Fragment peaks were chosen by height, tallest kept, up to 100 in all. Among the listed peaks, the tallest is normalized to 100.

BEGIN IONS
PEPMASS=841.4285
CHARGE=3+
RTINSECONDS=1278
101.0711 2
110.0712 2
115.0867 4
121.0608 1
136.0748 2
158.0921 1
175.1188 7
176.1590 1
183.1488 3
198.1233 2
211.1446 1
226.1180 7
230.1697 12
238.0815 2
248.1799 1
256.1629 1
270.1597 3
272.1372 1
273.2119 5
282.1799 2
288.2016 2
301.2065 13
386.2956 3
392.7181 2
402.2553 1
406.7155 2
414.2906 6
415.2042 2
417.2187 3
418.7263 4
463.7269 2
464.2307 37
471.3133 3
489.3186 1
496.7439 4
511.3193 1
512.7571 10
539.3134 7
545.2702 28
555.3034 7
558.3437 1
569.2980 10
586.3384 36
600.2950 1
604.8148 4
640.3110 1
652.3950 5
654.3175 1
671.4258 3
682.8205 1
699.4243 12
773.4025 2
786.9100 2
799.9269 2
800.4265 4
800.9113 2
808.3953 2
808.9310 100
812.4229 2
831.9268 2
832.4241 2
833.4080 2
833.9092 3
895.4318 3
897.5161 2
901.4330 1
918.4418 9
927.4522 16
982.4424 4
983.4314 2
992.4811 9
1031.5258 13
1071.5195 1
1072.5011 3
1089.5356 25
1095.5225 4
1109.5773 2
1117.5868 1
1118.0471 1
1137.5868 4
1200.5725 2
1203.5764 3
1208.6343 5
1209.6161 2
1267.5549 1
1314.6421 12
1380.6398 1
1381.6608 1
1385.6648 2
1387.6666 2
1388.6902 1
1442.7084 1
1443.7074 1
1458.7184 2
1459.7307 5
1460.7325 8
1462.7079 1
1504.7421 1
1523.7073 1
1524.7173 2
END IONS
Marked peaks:
  175.1188 y1
  808.3953 y7
  895.4318 y8
  992.4811 y9
  496.7439 y9 2+
  1089.5356 y10
  545.2702 y10 2+
  1314.6421 y12
  1385.6648 y13
  301.2065 b1
  402.2553 b2
  539.3134 b3
  270.1597 b3 2+
  652.3950 b4
  812.4229 b5
  406.7155 b5 2+
  927.4522 b6
  464.2307 b6 2+
  512.7571 b7 2+
  1137.5868 b8
  569.2980 b8 2+
  1208.6343 b9
  604.8148 b9 2+
  158.0921 y1-NH3
  1071.5195 y10-H2O
  1072.5011 y10-NH3
  1200.5725 y11-NH3
  600.2950 y11-H2O 2+
  273.2119 a1
  511.3193 a3
  183.1488 internal PL-CO
  198.1233 internal PQ-CO
  211.1446 internal PL
  226.1180 internal PQ
  282.1799 internal PLA
  101.0711 immonium Q
  110.0712 immonium H
  230.1697 intact tag
Match: [TMT6plex]-ATHLC[Carbamidomethyl]DPLAPQPPSSTTLAC[Carbamidomethyl]R
Match confidence: firm
PTMs: a TMT 6/10/11-plex tag on the N-terminus, carbamidomethylation on C5 and carbamidomethylation on C20
Formula: C104[13C]4H177N30[15N]O34S2
Calculated monoisotopic mass: 2521.2620 Da
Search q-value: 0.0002
From protein: 2-(3-amino-3-carboxypropyl)histidine synthase subunit 2 (DPH2, Q5ZKI2)
Species: Gallus gallus
Observed mass: 2521.264 Da

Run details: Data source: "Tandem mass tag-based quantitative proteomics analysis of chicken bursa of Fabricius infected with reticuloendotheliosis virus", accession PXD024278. Biological source: Gallus gallus. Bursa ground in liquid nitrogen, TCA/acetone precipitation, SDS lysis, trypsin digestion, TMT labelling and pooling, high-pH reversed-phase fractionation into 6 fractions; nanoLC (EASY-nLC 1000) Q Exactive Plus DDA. Sample conditions: strain: specific-pathogen-free chicken; material: bursa of Fabricius; fraction: 5. Digestion protease: trypsin. Instrument = Q Exactive Plus; fragmentation = HCD.